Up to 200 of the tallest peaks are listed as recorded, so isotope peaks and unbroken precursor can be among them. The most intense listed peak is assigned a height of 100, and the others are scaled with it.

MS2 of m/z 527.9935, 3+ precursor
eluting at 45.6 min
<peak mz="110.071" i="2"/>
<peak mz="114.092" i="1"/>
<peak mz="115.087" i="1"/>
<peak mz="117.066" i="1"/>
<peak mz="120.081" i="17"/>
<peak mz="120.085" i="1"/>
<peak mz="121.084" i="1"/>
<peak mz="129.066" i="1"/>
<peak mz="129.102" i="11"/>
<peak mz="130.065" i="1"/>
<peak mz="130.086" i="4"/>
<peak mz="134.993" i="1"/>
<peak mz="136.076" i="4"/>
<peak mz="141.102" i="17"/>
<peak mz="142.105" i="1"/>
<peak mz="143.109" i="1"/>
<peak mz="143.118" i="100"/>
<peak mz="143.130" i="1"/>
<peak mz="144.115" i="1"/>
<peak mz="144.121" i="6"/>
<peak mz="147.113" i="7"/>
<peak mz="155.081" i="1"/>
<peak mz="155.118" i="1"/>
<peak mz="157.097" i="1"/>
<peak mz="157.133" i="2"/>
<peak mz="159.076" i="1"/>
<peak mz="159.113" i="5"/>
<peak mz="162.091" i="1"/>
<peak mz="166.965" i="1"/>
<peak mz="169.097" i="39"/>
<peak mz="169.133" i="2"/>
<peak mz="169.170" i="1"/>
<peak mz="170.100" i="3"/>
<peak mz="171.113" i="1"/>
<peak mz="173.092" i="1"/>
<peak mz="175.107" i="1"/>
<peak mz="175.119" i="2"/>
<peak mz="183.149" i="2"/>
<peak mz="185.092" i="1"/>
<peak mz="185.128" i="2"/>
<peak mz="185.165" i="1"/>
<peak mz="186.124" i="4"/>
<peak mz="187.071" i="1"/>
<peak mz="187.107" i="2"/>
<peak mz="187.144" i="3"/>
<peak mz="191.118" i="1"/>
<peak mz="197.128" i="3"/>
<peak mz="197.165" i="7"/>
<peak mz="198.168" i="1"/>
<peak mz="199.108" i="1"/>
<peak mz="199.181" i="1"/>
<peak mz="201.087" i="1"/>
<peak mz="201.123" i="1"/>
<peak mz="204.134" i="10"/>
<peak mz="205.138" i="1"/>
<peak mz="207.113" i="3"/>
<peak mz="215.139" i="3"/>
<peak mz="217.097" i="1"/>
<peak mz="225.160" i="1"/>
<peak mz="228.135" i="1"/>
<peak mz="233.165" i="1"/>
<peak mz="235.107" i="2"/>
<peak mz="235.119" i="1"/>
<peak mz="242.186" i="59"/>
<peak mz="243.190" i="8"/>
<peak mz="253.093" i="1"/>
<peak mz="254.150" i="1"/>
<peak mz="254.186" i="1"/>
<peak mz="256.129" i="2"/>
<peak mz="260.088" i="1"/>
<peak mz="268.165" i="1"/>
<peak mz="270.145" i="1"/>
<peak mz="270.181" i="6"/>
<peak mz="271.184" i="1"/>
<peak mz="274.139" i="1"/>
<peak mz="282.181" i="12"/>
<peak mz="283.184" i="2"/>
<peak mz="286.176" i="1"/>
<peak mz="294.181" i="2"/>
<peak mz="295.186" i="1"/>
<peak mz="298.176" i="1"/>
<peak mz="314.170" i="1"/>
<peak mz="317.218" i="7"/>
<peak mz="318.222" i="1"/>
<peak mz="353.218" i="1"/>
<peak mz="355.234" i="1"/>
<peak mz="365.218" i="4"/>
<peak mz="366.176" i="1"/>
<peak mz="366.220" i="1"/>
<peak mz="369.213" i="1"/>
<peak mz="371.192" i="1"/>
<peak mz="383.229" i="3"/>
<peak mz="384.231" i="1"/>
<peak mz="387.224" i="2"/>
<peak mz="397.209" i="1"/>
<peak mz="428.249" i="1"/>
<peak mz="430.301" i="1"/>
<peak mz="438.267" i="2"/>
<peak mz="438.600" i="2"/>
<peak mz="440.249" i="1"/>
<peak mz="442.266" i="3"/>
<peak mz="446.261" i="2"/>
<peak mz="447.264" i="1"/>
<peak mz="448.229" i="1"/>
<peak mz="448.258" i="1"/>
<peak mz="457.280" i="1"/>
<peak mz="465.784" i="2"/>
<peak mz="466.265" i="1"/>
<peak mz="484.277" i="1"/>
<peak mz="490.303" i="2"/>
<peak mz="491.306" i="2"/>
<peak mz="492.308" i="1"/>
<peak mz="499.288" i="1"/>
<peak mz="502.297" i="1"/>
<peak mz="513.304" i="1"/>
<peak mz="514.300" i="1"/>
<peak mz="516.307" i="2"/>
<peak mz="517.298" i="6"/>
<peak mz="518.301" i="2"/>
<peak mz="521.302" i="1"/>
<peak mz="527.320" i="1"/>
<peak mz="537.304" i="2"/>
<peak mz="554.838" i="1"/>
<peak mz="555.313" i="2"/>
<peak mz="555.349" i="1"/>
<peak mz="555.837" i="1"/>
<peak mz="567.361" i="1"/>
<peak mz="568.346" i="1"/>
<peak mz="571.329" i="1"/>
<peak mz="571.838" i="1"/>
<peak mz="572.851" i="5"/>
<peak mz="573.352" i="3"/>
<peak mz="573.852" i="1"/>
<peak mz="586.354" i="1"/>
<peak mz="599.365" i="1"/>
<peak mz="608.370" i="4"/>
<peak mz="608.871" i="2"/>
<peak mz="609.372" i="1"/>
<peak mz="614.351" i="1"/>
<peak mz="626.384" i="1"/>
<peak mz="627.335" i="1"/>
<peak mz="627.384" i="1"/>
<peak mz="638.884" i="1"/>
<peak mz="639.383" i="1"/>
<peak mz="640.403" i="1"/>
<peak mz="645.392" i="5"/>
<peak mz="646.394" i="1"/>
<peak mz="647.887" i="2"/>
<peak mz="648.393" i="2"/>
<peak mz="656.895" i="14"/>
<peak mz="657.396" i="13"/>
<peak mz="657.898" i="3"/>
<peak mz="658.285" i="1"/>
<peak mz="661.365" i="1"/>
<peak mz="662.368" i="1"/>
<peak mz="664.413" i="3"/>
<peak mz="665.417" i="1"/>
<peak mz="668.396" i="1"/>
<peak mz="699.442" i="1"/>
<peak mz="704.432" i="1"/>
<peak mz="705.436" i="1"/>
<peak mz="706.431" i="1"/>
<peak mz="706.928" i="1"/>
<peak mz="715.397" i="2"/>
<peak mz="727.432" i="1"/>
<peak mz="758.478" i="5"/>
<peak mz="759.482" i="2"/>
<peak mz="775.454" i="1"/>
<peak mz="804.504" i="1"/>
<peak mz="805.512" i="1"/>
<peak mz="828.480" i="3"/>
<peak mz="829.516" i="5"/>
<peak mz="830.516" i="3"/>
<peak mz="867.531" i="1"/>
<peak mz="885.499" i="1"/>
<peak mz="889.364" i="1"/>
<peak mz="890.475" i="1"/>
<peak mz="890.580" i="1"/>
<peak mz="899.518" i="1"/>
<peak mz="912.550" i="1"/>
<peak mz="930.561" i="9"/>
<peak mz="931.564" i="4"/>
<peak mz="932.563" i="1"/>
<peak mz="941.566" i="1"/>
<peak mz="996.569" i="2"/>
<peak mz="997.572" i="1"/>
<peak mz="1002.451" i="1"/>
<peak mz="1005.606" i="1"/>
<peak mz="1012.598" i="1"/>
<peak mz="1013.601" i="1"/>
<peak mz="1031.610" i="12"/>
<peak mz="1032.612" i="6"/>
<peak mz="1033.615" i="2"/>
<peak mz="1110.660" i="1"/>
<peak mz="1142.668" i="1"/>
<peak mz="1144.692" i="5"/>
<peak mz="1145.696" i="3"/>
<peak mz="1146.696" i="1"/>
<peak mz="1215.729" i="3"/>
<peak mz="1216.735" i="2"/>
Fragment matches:
y1	147.113
y2	204.134
y3	317.218
y3(2+)	159.113
y4	446.261
y5	517.298
y6	645.392
y7	758.478
y8	829.516
y9	930.561
y9(2+)	465.784
y10	1031.610
y10(2+)	516.307
y11	1144.692
y11(2+)	572.851
y12	1215.729
y12(2+)	608.370
y13(2+)	656.895
b1	171.113
b2	270.181
b4	438.267
y1-H2O	129.102
y1-NH3	130.086
y2-H2O	186.124
y2-NH3	187.107
y4-H2O	428.249
y5-H2O	499.288
y9-H2O	912.550
y10-H2O	1013.601
y12-H2O(2+)	599.365
y13-H2O(2+)	647.887
a1	143.118
a2	242.186
int(PA-CO)	141.102
int(TA-H2O)	155.081
int(AL-CO)	157.133
int(PA)	169.097
int(VP-CO)	169.133
int(TA)	173.092
int(AL)	185.128
int(LT-CO)	187.144
int(VP)	197.128
int(AE)	201.087
int(LT)	215.139
int(TTA-H2O)	256.129
int(VPA)	268.165
int(TTA)	274.139
int(PAL)	282.181
int(ALT)	286.176
int(AEL)	314.170
int(AELG)	371.192
int(PALT)	383.229
int(ALTT)	387.224
int(LKAE)	442.266
int(PALTT)	484.277
int(PALTTA)	555.313
int(PA-CO) isotope	142.105
a1 isotope	144.121
int(PA) isotope	170.100
y2 isotope	205.138
a2 isotope	243.190
b2 isotope	271.184
int(PAL) isotope	283.184
y3 isotope	318.222
int(PALT) isotope	384.231
y4 isotope	447.264
y5 isotope	518.301
y11(2+) isotope	573.352
y11(2+) 2nd isotope	573.852
y12(2+) isotope	608.871
y12(2+) 2nd isotope	609.372
y6 isotope	646.394
y13-H2O(2+) isotope	648.393
y13(2+) isotope	657.396
y13(2+) 2nd isotope	657.898
y7 isotope	759.482
y8 isotope	830.516
y9 isotope	931.564
y9 2nd isotope	932.563
y10 isotope	1032.612
y10 2nd isotope	1033.615
y11 isotope	1145.696
y11 2nd isotope	1146.696
y12 isotope	1216.735
Possible sequences:
  (cam)-IVPALTTALKAELGK 85%
Calculated monoisotopic mass: 1580.9501 Da
Explained intensity: 77%
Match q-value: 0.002
Taxon: Roseburia intestinalis
Stretches of unproven order: none

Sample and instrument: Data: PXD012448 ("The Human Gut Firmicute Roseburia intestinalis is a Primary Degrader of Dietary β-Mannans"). Sample from Roseburia intestinalis L1-82. Conditions of this sample: strain: L1-82; genome: PRJNA30005; medium: YCFA with 0.5% glucose; time: mid-exponential phase. Proteins were digested with trypsin. Acquired on Q Exactive with HCD.